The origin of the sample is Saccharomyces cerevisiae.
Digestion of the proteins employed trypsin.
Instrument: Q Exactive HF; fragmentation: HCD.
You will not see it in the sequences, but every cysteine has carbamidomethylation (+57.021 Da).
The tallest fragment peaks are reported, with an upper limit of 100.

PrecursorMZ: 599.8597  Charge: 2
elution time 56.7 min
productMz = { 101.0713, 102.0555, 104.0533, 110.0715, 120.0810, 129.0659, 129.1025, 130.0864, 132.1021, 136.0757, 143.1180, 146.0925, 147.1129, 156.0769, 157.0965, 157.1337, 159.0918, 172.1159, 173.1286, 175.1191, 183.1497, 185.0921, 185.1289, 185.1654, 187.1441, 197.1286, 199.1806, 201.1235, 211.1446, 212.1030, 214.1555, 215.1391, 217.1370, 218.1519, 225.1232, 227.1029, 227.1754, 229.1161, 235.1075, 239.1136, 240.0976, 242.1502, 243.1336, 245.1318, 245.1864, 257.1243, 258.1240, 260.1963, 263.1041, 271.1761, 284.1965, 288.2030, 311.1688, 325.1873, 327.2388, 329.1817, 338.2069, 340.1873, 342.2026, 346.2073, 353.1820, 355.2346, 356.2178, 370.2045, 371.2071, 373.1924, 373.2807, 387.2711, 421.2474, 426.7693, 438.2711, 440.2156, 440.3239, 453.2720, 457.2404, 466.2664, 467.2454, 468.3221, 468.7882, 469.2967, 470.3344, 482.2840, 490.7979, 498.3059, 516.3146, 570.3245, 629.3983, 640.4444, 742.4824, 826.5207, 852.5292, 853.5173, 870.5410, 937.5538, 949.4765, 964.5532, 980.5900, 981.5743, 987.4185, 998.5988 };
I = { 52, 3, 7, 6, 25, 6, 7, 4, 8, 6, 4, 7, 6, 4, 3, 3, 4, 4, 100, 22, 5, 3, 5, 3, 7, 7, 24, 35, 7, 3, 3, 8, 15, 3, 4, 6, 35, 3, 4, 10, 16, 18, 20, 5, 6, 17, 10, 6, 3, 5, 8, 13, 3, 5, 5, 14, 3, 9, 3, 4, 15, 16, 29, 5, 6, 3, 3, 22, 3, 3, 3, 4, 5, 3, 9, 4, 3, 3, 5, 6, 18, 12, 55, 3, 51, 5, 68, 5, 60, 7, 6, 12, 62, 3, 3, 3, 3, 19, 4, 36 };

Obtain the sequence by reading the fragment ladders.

The uncharged mass of the precursor at m/z 599.8597 (2+) is 1197.705 Da.

Reading from the C-terminal end, the y series starts at water plus a proton (19.018):
y1 175.1191: +156.1013 = R
y2 288.2030: +113.0839 = L/I
y3 387.2711: +99.0681 = V
y4 516.3146: +129.0435 = E
y5 629.3983: +113.0837 = L/I
y6 742.4824: +113.0841 = L/I
y7 870.5410: +128.0586 = Q
y8 998.5988: +128.0578 = Q
Interval from the last y ion to the full peptide (MH+): 200.11 = perhaps L/I + S, or T + V (order unknown)

The b-ion series, read from the N-terminus, with a start of 1.007 (one proton):
b2 201.1235: +200.1162 = perhaps L/I + S, or T + V (order unknown)
b3 329.1817: +128.0582 = Q
b4 457.2404: +128.0587 = Q
b5 570.3245: +113.0841 = L/I

So far the sequence reads <gap 200.1162>QQLLEVLR, with masses in place of the unread parts. Mass does not tell L from I, so L stands for either.

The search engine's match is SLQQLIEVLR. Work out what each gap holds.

Gap 200.1162 -> SL (200.116)
Total: 1197.708 Da calculated, 1197.705 Da from the precursor.

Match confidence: very strong, 99%
Peaks accounted for: 175.1191 (y1), 288.2030 (y2), 387.2711 (y3), 516.3146 (y4), 629.3983 (y5), 742.4824 (y6), 870.5410 (y7), 998.5988 (y8), 201.1235 (b2), 329.1817 (b3), 457.2404 (b4), 570.3245 (b5), 271.1761 (y2-17), 498.3059 (y4-18), 852.5292 (y7-18), 853.5173 (y7-17), 426.7693 (y7-18^2), 980.5900 (y8-18), 981.5743 (y8-17), 490.7979 (y8-18^2), 311.1688 (b3-18), 440.2156 (b4-17), 173.1286 (a2), 199.1806 (internal-LI-28), 214.1555 (internal-LQ-28), 215.1391 (internal-IE-28), 225.1232 (internal-IE-18), 227.1754 (internal-LI), 229.1161 (internal-EV), 242.1502 (internal-LQ), 243.1336 (internal-IE), 257.1243 (internal-QQ), 338.2069 (internal-LIE-18), 342.2026 (internal-IEV), 355.2346 (internal-QLI), 356.2178 (internal-LIE), 101.0713 (imm. Q), 102.0555 (imm. E)